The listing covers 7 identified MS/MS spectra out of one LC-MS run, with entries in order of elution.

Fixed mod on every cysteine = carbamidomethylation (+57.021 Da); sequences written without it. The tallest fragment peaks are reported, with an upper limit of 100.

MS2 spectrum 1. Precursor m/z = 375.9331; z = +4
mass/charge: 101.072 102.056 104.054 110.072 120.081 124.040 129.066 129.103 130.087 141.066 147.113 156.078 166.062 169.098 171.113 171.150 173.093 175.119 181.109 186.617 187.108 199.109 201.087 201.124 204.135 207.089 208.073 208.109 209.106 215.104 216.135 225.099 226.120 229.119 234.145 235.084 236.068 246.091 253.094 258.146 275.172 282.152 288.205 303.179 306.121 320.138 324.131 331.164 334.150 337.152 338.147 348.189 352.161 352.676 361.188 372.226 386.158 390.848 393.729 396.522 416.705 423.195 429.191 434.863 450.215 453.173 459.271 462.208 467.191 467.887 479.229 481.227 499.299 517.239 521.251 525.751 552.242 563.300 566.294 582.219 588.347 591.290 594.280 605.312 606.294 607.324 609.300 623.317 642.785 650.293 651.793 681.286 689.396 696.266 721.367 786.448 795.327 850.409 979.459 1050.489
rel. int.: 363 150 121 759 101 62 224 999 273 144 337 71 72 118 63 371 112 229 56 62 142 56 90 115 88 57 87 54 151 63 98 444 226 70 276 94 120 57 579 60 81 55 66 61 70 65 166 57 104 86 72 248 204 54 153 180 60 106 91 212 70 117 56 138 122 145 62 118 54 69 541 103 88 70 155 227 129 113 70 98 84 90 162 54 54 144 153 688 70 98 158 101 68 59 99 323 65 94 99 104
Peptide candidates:
1. VVDHAEENKMNSK (confidence 99%)
Modified residues: none | Calculated monoisotopic mass: 1499.7038 Da | Precursor mass error: -0.4 ppm | Backbone bonds with an ion: 12 of 12 | Protein match: Rho GTPase-activating protein 29 (ARHGAP29, Q52LW3)
Fragment ions: 129.103 is y1-H2O; 110.072 is imm(H); 479.229 is y4; 171.150 is a2; 147.113 is y1; 234.145 is y2; 130.087 is y1-NH3; 348.189 is y3; 525.751 is y9^2; 226.120 is b4^2; 396.522 is y10^3; 352.161 is internal VDH; 324.131 is internal DHA; 594.280 is y10^2; 651.793 is y11^2; 361.188 is y6^2; 102.056 is imm(E); 453.173 is internal DHAE; 607.324 is y5; 434.863 is y11^3; 104.054 is imm(M); 423.195 is b11^3; 1050.489 is y9; 481.227 is y8-H2O^2; 721.367 is y6; 979.459 is y8; 216.135 is y2-H2O; 850.409 is y7; 338.147 is internal HAE; 517.239 is y9-NH3^2; 642.785 is y11-H2O^2; 416.705 is y7-H2O^2; 467.887 is y12^3; 320.138 is internal HAE-H2O; 331.164 is y3-NH3; 352.676 is y6-NH3^2; 467.191 is internal HAEE

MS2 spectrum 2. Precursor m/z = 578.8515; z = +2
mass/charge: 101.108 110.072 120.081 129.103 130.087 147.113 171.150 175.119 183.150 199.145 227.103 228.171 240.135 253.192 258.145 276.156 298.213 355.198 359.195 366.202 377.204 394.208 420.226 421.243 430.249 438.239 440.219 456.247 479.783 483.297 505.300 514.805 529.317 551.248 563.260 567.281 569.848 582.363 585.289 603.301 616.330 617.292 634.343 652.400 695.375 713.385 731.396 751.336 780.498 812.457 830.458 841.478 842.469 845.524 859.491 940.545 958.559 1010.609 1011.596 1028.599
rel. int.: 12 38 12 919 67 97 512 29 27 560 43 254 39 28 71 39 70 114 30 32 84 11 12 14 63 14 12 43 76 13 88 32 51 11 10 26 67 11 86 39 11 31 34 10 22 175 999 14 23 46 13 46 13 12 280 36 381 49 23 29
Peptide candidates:
1. VVVKPEKTEK (confidence 99%)
Modified residues: none | Calculated monoisotopic mass: 1155.6863 Da | Precursor mass error: +1.8 ppm | Backbone bonds with an ion: 9 of 9 | Protein match: Protein PRRC2C (PRRC2C, Q9Y520)
Fragment ions: 731.396 is y6; 129.103 is y1-H2O; 199.145 is b2; 171.150 is a2; 958.559 is y8; 859.491 is y7; 228.171 is internal VK; 713.385 is y6-H2O; 355.198 is internal KPE; 147.113 is y1; 505.300 is y4; 585.289 is internal PEKTE; 377.204 is y3; 479.783 is y8^2; 258.145 is y2-H2O; 298.213 is b3; 569.848 is parent-H2O^2; 130.087 is y1-NH3; 430.249 is y7^2; 529.317 is y9^2; 841.478 is y7-H2O; 227.103 is internal PE; 456.247 is internal PEKT; 276.156 is y2; 940.545 is y8-H2O; 634.343 is y5; 366.202 is y6^2; 359.195 is y3-H2O; 780.498 is b7; 421.243 is y7-H2O^2; 842.469 is y7-NH3; 483.297 is internal KPEK; 101.108 is imm(K); 616.330 is y5-H2O; 652.400 is b6

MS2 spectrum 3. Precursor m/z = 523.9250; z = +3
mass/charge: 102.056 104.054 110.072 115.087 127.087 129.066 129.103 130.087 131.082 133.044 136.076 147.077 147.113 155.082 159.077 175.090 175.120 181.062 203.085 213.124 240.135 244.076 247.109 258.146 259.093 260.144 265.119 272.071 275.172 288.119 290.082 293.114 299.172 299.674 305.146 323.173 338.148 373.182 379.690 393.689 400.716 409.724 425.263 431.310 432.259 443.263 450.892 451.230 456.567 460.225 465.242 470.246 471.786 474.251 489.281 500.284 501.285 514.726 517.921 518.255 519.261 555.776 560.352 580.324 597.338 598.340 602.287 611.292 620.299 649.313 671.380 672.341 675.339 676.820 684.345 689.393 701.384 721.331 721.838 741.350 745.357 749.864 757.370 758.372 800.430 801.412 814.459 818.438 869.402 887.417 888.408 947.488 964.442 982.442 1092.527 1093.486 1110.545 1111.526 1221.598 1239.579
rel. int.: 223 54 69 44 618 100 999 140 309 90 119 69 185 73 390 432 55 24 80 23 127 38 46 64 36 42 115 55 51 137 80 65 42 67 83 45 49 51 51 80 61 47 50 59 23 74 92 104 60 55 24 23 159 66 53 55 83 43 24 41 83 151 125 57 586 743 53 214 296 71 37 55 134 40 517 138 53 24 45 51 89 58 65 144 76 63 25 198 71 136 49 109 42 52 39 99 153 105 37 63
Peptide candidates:
1. AMKEYEEEERKK (confidence 99%)
Modified residues: none | Calculated monoisotopic mass: 1568.7505 Da | Precursor mass error: +1.7 ppm | Backbone bonds with an ion: 10 of 11 | Protein match: Hsp90 co-chaperone Cdc37 (CDC37, Q16543)
Fragment ions: 129.103 is y1-H2O; 684.345 is y10^2; 175.090 is a2; 620.299 is y9^2; 102.056 is imm(E); 611.292 is y9-H2O^2; 818.438 is y6; 147.113 is y1; 1110.545 is y8; 555.776 is y8^2; 130.087 is y1-NH3; 689.393 is y5; 675.339 is y10-H2O^2; 560.352 is y4; 136.076 is imm(Y); 947.488 is y7; 203.085 is b2; 800.430 is y6-H2O; 474.251 is y7^2; 1239.579 is y9; 801.412 is y6-NH3; 400.716 is y6-H2O^2; 456.567 is y10^3; 431.310 is y3; 749.864 is y11^2; 460.225 is b4; 104.054 is imm(M); 741.350 is y11-NH3^2; 409.724 is y6^2; 518.255 is parent-NH3^3; 1092.527 is y8-H2O; 671.380 is y5-H2O; 517.921 is parent-H2O^3; 465.242 is y7-H2O^2

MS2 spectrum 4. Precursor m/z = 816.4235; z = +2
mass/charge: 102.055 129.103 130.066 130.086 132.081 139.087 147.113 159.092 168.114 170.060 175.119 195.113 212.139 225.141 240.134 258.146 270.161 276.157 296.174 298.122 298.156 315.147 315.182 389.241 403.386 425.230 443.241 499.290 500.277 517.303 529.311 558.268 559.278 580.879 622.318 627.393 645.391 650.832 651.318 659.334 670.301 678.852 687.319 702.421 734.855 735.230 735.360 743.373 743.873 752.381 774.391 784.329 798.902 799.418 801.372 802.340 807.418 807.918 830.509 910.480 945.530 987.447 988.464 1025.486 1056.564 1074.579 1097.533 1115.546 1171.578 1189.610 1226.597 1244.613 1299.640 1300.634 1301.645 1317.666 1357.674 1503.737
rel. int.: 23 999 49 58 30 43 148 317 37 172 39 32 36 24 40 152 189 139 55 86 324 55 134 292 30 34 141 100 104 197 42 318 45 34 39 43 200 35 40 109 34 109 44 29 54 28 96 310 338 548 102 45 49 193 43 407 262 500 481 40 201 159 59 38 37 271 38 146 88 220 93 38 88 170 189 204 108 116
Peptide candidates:
1. KWQDEDGKKQLEK (confidence 99%)
Modified residues: none | Calculated monoisotopic mass: 1630.8315 Da | Precursor mass error: +0.6 ppm | Backbone bonds with an ion: 11 of 12 | Protein match: Large ribosomal subunit protein uL3 (RPL3, P39023)
Fragment ions: 129.103 is y1-H2O; 752.381 is y12^2; 807.918 is parent-NH3^2; 830.509 is y7; 802.340 is b6; 743.873 is y12-NH3^2; 298.156 is b2-NH3; 558.268 is b4; 159.092 is imm(W); 743.373 is b12^2; 389.241 is y3; 1074.579 is y9; 807.418 is parent-H2O^2; 1189.610 is y10; 1317.666 is y11; 945.530 is y8; 645.391 is y5; 517.303 is y4; 1301.645 is y11-NH3 iso1; 1300.634 is y11-NH3; 987.447 is b8; 258.146 is y2-H2O; 147.113 is y1; 1115.546 is b9; 443.241 is b3; 276.157 is y2; 315.182 is b2; 1503.737 is y12; 659.334 is y11^2; 678.852 is b11^2; 500.277 is y4-NH3; 499.290 is y4-H2O; 735.360 is b12-NH3^2 iso1; 1226.597 is b10-NH3; 1299.640 is y11-H2O; 1171.578 is y10-H2O; 130.086 is y1-NH3; 315.147 is internal WQ; 734.855 is b12-NH3^2; 784.329 is b6-H2O; 687.319 is b5; 627.393 is y5-H2O; 622.318 is b10^2; 1097.533 is b9-H2O; 1056.564 is y9-H2O; 650.832 is y11-NH3^2; 425.230 is b3-H2O; 102.055 is imm(E)

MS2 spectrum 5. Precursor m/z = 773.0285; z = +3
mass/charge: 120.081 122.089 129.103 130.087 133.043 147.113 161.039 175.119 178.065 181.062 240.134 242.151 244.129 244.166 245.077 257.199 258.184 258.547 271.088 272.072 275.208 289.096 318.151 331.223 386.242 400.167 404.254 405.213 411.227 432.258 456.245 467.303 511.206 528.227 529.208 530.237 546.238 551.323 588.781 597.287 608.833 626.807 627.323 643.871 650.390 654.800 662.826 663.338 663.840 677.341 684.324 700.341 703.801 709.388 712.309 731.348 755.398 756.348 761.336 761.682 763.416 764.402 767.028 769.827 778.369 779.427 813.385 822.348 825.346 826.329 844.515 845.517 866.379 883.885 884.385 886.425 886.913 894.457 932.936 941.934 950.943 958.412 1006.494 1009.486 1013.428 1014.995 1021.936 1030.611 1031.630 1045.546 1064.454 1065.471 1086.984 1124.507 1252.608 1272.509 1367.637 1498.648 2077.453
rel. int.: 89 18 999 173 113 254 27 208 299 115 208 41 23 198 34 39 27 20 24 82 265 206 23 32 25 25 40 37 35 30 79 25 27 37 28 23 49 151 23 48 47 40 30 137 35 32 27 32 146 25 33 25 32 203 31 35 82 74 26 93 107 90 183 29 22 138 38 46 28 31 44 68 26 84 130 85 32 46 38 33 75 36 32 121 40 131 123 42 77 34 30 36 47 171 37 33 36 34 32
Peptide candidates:
1. CQKEFEKDKDDDEVFEKK (confidence 99%)
Modified residues: only the fixed ones | Calculated monoisotopic mass: 2316.0580 Da | Precursor mass error: +2.4 ppm | Backbone bonds with an ion: 15 of 17 | Protein match: Eukaryotic translation initiation factor 4 gamma 1 (EIF4G1, Q04637)
Fragment ions: 129.103 is y1-H2O; 275.208 is y2; 147.113 is y1; 289.096 is b2; 767.028 is parent-H2O^3; 130.087 is y1-NH3; 1124.507 is y9; 551.323 is y4; 779.427 is y6; 1014.995 is y16^2; 884.385 is b14^2 iso1; 1021.936 is b16^2; 1009.486 is y8; 133.043 is a1; 120.081 is imm(F); 886.425 is y14^2; 883.885 is b14^2; 272.072 is b2-NH3; 950.943 is y15^2; 546.238 is b4; 597.287 is b9^2; 822.348 is b6; 894.457 is y7; 626.807 is y10^2; 404.254 is y3; 1013.428 is b16-NH3^2; 257.199 is y2-H2O; 1252.608 is y10; 405.213 is internal KEF; 528.227 is b4-H2O; 1367.637 is y11; 1065.471 is b8; 650.390 is y5; 245.077 is internal DE; 941.934 is y15-H2O^2; 684.324 is y11^2; 654.800 is b10^2; 703.801 is b11-NH3^2; 712.309 is b11^2; 769.827 is b12^2; 529.208 is b4-NH3; 825.346 is b13-H2O^2; 258.184 is y2-NH3; 386.242 is y3-H2O; 400.167 is b3-NH3; 271.088 is b2-H2O; 244.129 is internal KD

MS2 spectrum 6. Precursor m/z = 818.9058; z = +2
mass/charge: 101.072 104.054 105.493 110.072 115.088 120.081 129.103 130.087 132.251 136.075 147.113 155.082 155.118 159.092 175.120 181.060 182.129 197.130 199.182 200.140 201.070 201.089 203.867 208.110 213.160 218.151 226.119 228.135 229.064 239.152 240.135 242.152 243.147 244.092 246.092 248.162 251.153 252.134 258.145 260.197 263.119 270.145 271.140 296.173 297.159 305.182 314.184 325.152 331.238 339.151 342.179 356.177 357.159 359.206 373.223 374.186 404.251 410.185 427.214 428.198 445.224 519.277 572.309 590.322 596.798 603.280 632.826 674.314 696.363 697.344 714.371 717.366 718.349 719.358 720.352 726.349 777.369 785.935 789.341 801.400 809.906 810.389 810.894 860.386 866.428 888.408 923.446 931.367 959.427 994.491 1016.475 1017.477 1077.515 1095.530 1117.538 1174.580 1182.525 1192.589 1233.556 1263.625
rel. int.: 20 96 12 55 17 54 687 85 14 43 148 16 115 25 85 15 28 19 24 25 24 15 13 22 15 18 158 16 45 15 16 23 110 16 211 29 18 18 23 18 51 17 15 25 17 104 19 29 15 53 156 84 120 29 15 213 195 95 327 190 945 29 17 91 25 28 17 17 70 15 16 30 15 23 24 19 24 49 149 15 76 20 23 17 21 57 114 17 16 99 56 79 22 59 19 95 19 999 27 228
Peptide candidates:
1. MNKAPTAGFEADVGTK (confidence 99%)
Modified residues: none | Calculated monoisotopic mass: 1635.7927 Da | Precursor mass error: +2.7 ppm | Backbone bonds with an ion: 14 of 15 | Protein match: CMP-N-acetylneuraminate-beta-galactosamide-alpha-2,3-sialyltransferase 1 (ST3GAL1, Q11201)
Fragment ions: 1192.589 is y12; 445.224 is b4; 129.103 is y1-H2O; 427.214 is b4-H2O; 1263.625 is y13; 374.186 is b3; 246.092 is b2; 404.251 is y4; 428.198 is b4-NH3; 147.113 is y1; 357.159 is b3-NH3; 923.446 is y9; 243.147 is internal NK; 305.182 is y3; 994.491 is y10; 104.054 is imm(M); 1174.580 is y12-H2O; 590.322 is y6; 130.087 is y1-NH3; 356.177 is b3-H2O; 809.906 is parent-H2O^2; 696.363 is y14^2; 1095.530 is y11; 120.081 is imm(F); 229.064 is b2-NH3; 248.162 is y2; 519.277 is y5; 603.280 is internal PTAGFE; 1233.556 is b12; 200.140 is internal KA; 596.798 is y12^2; 810.894 is parent-NH3^2 iso1; 719.358 is y7; 258.145 is internal VGT; 1077.515 is y11-H2O; 866.428 is y8; 810.389 is parent-NH3^2; 314.184 is internal NKA; 252.134 is internal APT-H2O; 270.145 is internal APT; 572.309 is y6-H2O; 240.135 is internal VGT-H2O; 714.371 is b7; 201.089 is internal EA; 697.344 is b7-NH3

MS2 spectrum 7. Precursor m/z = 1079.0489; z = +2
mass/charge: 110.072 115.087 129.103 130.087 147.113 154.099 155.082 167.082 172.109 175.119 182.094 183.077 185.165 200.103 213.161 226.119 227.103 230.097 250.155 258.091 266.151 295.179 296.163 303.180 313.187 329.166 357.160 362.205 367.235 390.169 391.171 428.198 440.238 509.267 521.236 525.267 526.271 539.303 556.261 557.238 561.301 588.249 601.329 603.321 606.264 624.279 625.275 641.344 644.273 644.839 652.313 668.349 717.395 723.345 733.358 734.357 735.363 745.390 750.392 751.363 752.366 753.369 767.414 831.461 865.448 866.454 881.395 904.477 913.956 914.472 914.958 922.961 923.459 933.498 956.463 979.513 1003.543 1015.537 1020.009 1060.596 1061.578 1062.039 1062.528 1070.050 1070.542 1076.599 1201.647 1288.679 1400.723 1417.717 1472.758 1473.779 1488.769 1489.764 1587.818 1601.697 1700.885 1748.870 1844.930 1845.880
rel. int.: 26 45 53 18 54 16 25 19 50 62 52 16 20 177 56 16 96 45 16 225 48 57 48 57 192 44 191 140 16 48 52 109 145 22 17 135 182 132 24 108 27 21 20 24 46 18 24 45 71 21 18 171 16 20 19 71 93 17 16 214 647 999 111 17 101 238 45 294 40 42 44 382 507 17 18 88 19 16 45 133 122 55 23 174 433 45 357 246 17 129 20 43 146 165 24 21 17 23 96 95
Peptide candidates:
1. QALPCVAESPTVHVEVHQR (confidence 99%)
Modified residues: only the fixed ones | Calculated monoisotopic mass: 2156.0797 Da | Precursor mass error: +1.7 ppm | Backbone bonds with an ion: 15 of 18 | Protein match: Pachytene checkpoint protein 2 homolog (TRIP13, Q15645)
Fragment ions: 923.459 is y16^2 iso1; 1070.542 is parent-NH3^2; 922.961 is y16^2; 1201.647 is y10; 904.477 is y7; 1288.679 is y11; 258.091 is internal PC; 313.187 is b3; 357.160 is internal PCV; 200.103 is b2; 1070.050 is parent-H2O^2; 668.349 is y5; 1489.764 is b14; 1488.769 is y13; 440.238 is y3; 539.303 is y4; 1417.717 is y12; 767.414 is y6; 428.198 is internal PCVA; 557.238 is internal PCVAE; 1844.930 is y16; 979.513 is y17^2; 644.273 is internal PCVAES; 175.119 is y1; 303.180 is y2; 295.179 is b3-H2O; 182.094 is b2-H2O; 172.109 is a2; 296.163 is b3-NH3; 230.097 is internal PC-CO; 913.956 is y16-H2O^2; 110.072 is imm(H); 1587.818 is y14; 644.839 is y11^2; 723.345 is b7-NH3; 601.329 is y10^2; 1003.543 is y8; 652.313 is b6-NH3; 956.463 is b9; 745.390 is b14^2; 750.392 is y6-NH3; 183.077 is b2-NH3

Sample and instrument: The sample was taken from Homo sapiens. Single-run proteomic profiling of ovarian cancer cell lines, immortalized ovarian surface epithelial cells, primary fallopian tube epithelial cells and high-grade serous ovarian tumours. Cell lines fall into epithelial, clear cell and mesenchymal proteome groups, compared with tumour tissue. Sample details: material: cell line; strain: PEO1. For digestion, trypsin was used. The data were collected using HCD fragmentation.